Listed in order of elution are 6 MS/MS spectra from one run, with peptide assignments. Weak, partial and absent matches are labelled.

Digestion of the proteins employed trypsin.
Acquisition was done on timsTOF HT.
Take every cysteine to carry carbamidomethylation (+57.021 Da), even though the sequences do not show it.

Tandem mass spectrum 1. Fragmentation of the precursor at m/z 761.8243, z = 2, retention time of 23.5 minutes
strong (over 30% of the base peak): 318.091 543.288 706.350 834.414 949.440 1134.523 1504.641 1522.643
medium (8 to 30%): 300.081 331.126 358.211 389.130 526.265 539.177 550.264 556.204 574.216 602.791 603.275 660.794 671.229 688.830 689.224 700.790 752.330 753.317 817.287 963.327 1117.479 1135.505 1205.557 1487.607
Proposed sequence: DSDAGQN[+0.9840]QYGQNPK
Probability correct: 0.99
Close rivals: -
Modified residues: deamidation on N7
Formula: C61H91N19O27
Calculated monoisotopic mass: 1521.6332 Da
Cleavages seen: 8 of 13
Precursor neutral mass: 1521.634 Da
Peak assignments: 300.081 b3-H2O; 318.091 b3; 331.126 int SDAG; 358.211 y3; 389.130 b4; 526.265 y5-NH3; 543.288 y5; 556.204 b6-H2O; 574.216 b6; 603.275 y11^2; 660.794 y12^2; 671.229 b7-H2O; 689.224 b7; 706.350 y6; 753.317 precursor-NH3^2; 817.287 b8; 834.414 y7; 949.440 y8; 963.327 b9-NH3; 1117.479 y10-NH3; 1134.523 y10; 1205.557 y11; 1522.643 precursor

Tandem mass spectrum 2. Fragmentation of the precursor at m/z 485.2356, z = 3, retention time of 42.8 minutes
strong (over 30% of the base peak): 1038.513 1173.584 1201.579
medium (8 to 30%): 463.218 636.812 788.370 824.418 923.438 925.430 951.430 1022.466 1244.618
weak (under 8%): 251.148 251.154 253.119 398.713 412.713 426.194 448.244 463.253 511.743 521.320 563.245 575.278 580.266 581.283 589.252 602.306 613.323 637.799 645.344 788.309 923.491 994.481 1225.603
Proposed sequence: LHPQHPNVDYAY
Probability correct: 0.99
Close rivals: -
Modified residues: none
Formula: C67H92N18O19
Calculated monoisotopic mass: 1452.6786 Da
Cleavages seen: 7 of 11
Precursor neutral mass: 1452.685 Da
Cleavage: one end was not made by the enzyme
Peak assignments: 251.148 b2; 253.119 y2; 412.713 b7^2; 613.323 b5; 636.812 b11^2; 824.418 b7; 923.491 b8; 1038.513 b9; 1173.584 a10; 1201.579 b10

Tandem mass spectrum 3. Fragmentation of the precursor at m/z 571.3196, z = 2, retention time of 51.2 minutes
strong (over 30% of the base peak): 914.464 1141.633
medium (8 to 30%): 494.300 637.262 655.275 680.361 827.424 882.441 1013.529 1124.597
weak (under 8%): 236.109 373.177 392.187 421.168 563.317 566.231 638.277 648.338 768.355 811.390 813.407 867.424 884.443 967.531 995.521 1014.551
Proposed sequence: KVSFGEYALK
Probability correct: 0.99
Close rivals: -
Modified residues: none
Formula: C54H84N12O15
Calculated monoisotopic mass: 1140.6179 Da
Cleavages seen: 8 of 9
Precursor neutral mass: 1140.625 Da
Cleavage: one end was not made by the enzyme
Peak assignments: 494.300 y4; 648.338 b6; 680.361 y6; 811.390 b7; 827.424 y7; 882.441 b8; 914.464 y8; 967.531 a9; 995.521 b9; 1013.529 y9; 1141.633 precursor

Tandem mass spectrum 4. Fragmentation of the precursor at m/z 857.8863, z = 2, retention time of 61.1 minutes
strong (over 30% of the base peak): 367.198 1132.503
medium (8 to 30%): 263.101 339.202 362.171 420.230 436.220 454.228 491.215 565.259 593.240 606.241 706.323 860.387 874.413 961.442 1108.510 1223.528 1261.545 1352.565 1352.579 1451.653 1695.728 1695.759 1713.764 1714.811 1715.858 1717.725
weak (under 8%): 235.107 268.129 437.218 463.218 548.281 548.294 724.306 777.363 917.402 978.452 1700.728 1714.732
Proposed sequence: LN[-17.0265]GVSEPEEAISDDEK
Probability correct: 0.40
Close rivals: -
Precursor neutral mass: 1713.758 Da
Peak assignments: 268.129 b3; 339.202 a4; 367.198 b4; 436.220 b5-H2O; 454.228 b5; 565.259 b6-H2O; 593.240 y5; 706.323 y6; 777.363 y7; 1132.503 y10; 1261.545 y11

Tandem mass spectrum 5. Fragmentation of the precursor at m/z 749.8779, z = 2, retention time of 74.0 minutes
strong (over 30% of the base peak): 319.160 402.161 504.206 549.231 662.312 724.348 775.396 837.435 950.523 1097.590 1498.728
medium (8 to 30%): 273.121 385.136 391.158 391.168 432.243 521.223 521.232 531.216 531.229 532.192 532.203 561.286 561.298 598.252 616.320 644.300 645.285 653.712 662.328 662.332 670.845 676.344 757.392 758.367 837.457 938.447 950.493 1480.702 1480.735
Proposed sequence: SANEFIIYEIDGK
Probability correct: 0.99
Close rivals: -
Modified residues: none
Formula: C68H103N15O23
Calculated monoisotopic mass: 1497.7351 Da
Cleavages seen: 9 of 12
Precursor neutral mass: 1497.741 Da
Cleavage: one end was not made by the enzyme
Peak assignments: 273.121 b3; 319.160 y3; 385.136 b4-NH3; 391.158 int NEF; 402.161 b4; 432.243 y4; 521.223 int YEID; 521.232 a5; 531.216 b5-H2O; 532.203 b5-NH3; 549.231 b5; 561.286 y5; 644.300 b6-H2O; 645.285 b6-NH3; 662.312 b6; 662.328 y11-NH3^2; 670.845 y11^2; 724.348 y6; 757.392 b7-H2O; 758.367 b7-NH3; 775.396 b7; 837.435 y7; 938.447 b8; 950.523 y8; 1097.590 y9

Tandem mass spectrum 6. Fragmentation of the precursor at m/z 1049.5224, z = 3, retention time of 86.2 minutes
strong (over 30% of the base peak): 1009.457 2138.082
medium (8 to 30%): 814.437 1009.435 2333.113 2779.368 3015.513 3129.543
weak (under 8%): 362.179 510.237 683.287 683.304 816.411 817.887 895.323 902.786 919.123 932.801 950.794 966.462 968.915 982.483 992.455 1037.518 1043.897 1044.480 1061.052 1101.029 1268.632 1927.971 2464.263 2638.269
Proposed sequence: M[+15.9949]ITPELIPSPFAAQGDKDPIPQTSSTGFAN
Probability correct: 0.60
Close rivals: -
Precursor neutral mass: 3145.545 Da
Peak assignments: 362.179 b3; 683.304 y7; 814.437 b7; 817.887 y16^2; 1009.457 y10; 1061.052 b20-NH3^2; 1927.971 b18; 2138.082 b20; 2333.113 y23; 2464.263 b23; 2638.269 b25; 2779.368 b27-NH3